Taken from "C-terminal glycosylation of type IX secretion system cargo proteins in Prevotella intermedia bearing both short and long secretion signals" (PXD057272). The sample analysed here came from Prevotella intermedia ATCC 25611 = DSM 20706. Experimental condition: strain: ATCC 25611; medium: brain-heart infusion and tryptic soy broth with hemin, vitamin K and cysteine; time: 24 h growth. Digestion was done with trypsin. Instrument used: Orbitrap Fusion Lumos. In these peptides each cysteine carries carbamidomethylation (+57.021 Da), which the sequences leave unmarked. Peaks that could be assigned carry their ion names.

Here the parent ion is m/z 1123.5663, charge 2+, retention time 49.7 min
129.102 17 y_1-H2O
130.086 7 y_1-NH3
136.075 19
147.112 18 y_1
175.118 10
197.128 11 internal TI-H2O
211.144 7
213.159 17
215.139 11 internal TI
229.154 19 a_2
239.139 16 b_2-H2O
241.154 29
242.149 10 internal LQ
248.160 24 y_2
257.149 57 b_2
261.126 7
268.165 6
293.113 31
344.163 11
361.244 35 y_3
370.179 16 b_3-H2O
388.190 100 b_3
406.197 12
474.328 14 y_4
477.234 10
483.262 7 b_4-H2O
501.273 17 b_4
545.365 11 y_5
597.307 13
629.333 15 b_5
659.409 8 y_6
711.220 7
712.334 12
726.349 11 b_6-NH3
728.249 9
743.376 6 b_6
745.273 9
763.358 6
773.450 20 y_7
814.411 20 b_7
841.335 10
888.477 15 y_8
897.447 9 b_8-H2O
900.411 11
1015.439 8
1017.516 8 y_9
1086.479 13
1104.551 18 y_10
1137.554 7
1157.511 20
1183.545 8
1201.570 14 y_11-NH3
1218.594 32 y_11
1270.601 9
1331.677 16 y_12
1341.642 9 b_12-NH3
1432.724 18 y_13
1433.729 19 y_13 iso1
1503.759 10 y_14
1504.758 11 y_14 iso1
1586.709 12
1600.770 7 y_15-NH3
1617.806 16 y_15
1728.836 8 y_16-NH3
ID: [Acetyl]-TLMLQNATINSEDNNAILTK
Assignment confidence: 75%